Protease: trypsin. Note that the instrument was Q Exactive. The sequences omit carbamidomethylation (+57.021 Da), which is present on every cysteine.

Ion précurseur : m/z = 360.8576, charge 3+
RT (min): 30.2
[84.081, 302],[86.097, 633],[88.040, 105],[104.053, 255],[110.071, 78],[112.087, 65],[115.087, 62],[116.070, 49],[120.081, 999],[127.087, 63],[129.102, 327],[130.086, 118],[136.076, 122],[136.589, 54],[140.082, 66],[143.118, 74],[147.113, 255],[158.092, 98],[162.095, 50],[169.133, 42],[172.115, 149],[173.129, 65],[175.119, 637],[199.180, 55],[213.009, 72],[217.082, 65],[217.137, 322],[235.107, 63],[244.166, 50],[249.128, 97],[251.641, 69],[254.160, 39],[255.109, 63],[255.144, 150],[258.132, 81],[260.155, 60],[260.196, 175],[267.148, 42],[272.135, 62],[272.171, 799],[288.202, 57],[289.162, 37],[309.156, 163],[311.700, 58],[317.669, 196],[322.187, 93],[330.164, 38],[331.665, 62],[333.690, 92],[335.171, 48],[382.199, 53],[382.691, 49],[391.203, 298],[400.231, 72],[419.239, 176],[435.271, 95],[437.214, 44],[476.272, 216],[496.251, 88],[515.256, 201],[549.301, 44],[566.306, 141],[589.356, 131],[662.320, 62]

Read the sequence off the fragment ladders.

Precursor neutral mass is 1079.551 Da (m/z 360.8576, charge state 3+).

y series, C-terminal end first, starting from the mass of water plus a proton (19.018):
y1 175.119: +156.101 = R
y2 272.171: +97.052 = P
y3 419.239: +147.068 = F
y4 566.306: +147.067 = F
MH+ exceeds the last y ion by 514.25, corresponding to residues left unassigned

From a start of one proton (1.007), the b ions read from the N-terminal end:
b2 272.135: +271.128 = a gap consistent with D + R
b3 400.231: +128.096 = K
b4 515.256: +115.025 = D
b5 662.320: +147.064 = F
Final b -> MH+ less water: 400.23 = residues left unassigned

These steps get as far as [gap 271.128]KDFFPR, leaving the gaps open.

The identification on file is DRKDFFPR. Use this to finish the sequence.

The gap of 271.128 is DR, calculated 271.128.
Peptide mass: 1079.551 Da (calculated).

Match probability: 99%
Assigned peaks: 120.081 -> imm(F), 272.171 -> y2, 175.119 -> y1, 84.081 -> imm(K-NH3), 515.256 -> b4, 419.239 -> y3, 255.144 -> y2-NH3, 566.306 -> y4, 88.040 -> a1, 158.092 -> y1-NH3, 249.128 -> b4-H2O^2, 258.132 -> b4^2, 400.231 -> b3, 112.087 -> imm(R-NH3), 255.109 -> b2-NH3, 272.135 -> b2, 331.665 -> b5^2, 662.320 -> b5, 136.589 -> y2^2, 254.160 -> y2-H2O